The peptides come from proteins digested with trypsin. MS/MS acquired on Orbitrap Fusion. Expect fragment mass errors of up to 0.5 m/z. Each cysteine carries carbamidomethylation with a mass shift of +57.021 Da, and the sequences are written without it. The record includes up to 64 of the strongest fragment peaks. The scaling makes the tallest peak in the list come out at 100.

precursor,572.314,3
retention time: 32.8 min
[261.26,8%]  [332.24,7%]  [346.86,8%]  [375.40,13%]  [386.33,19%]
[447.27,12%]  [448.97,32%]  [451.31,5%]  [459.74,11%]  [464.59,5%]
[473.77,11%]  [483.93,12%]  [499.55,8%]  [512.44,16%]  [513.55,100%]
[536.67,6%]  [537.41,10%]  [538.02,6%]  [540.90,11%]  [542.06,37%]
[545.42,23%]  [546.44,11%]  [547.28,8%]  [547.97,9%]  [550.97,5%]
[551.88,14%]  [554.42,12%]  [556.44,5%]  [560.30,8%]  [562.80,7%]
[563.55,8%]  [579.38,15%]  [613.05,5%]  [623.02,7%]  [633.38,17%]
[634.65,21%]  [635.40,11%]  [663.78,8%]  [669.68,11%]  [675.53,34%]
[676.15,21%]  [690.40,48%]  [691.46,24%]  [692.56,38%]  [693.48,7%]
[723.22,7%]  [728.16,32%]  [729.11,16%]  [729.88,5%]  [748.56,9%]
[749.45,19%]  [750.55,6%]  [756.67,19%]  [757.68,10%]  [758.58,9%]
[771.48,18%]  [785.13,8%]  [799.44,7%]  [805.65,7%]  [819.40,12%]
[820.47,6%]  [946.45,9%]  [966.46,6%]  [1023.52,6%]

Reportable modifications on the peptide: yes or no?
No, nothing to report.

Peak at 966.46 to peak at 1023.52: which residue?
The spacing comes out at 57.06. That corresponds to glycine (G), residue mass 57.02.

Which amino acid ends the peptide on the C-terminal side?
Lysine, i.e. K.

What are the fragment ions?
{"y3": 261.26, "y4": 332.24, "y5": 447.27, "y6": 633.38, "y7": 690.40, "y8": 819.40, "y9": 966.46, "y9++": 483.93, "y10": 1023.52, "y10++": 512.44, "b5": 579.38, "b6++": 346.86, "b7": 749.45, "b7++": 375.40, "b8++": 448.97, "b9++": 513.55, "b10++": 542.06, "b13++": 728.16, "b14++": 756.67, "b15++": 785.13, "b6 or b12++": 692.56, "y7 M+1": 691.46, "b7 M+1": 750.55, "y8 M+1": 820.47}

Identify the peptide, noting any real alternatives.
RIPVIIGFEGWDAGGK
Reliability: confident, 99%